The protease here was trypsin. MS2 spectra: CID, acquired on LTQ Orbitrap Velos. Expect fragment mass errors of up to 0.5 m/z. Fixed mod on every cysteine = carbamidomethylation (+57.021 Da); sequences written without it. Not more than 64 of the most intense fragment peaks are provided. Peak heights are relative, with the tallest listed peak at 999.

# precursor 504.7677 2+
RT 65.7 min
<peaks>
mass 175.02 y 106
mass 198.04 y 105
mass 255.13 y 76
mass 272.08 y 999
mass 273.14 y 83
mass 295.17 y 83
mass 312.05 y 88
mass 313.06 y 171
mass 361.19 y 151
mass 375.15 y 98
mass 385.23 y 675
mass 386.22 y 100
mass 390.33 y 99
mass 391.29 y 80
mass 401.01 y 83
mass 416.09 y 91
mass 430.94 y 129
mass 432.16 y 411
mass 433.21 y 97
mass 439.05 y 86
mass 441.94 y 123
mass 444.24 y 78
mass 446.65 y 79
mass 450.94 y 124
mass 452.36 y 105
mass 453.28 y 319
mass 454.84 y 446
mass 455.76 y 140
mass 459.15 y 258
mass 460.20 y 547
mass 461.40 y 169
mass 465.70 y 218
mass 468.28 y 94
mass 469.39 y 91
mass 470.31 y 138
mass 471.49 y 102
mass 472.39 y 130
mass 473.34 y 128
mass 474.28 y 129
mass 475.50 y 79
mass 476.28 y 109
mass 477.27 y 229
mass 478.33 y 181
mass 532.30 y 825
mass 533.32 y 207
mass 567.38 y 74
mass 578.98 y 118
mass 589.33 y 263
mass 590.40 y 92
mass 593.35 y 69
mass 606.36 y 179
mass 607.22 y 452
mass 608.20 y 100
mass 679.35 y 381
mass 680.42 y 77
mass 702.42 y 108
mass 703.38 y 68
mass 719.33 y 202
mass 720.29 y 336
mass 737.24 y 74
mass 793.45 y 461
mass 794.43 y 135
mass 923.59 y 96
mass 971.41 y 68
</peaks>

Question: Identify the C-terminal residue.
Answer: That is arginine (R).

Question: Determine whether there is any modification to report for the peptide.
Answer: Negative.

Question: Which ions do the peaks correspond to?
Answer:
175.02 y1+ +R
272.08 y2+ +P
385.23 y3+ +I
532.30 y4+ +F
679.35 y5+ +F
793.45 y6+ +N
477.27 b4+
737.24 b6+ +FI
255.13 y2-NH3+
198.04 b2-H2O+
312.05 b3-H2O+
313.06 b3-NH3+
459.15 b4-H2O+
460.20 b4-NH3+
607.22 b5-NH3+
719.33 b6-H2O+
720.29 b6-NH3+
386.22 y3+ isotope
533.32 y4+ isotope
608.20 b5-NH3+ isotope
680.42 y5+ isotope
794.43 y6+ isotope

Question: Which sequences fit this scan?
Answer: QSNFFIPR (prob. 99%)

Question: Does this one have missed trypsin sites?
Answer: No.

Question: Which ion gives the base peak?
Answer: m/z 272.08, ion y2+, the last 2 residues (PR), charge 1+.

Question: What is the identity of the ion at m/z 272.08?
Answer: Peak m/z 272.08 -> y2+: the last 2 residues (PR), charge 1+.